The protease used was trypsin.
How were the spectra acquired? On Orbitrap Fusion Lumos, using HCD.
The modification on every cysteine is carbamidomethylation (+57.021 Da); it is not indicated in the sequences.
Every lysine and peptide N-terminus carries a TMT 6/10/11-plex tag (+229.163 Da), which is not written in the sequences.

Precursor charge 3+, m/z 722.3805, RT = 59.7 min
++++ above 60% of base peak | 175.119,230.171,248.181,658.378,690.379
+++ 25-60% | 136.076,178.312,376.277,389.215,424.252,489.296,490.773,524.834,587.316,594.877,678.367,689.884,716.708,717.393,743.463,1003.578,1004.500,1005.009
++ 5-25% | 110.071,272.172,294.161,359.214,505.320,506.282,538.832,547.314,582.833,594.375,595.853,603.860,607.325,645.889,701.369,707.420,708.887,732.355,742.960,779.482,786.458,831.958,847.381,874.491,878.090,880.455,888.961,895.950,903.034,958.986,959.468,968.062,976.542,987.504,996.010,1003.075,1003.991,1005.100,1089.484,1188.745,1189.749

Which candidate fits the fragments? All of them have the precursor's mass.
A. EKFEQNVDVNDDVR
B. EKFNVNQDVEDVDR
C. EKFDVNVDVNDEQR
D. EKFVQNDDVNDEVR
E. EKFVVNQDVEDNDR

B
Matching b and y ions: 5 for A, 12 for B, 4 for C, 3 for D and 3 for E.

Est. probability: 99%
Interpreted peaks: y1 (175.119), y3 (389.215), y6 (732.355), y7 (847.381), y9 (1089.484), b1 (359.214), b4^2+ (489.296), b5^2+ (538.832), b6^2+ (595.853), b8^2+ (717.393), b11^2+ (888.961), b13^2+ (996.010), b8-NH3^2+ (708.887), b11-NH3^2+ (880.455), b13-NH3^2+ (987.504), precursor-NH3^3+ (716.708), cleaved tag (230.171)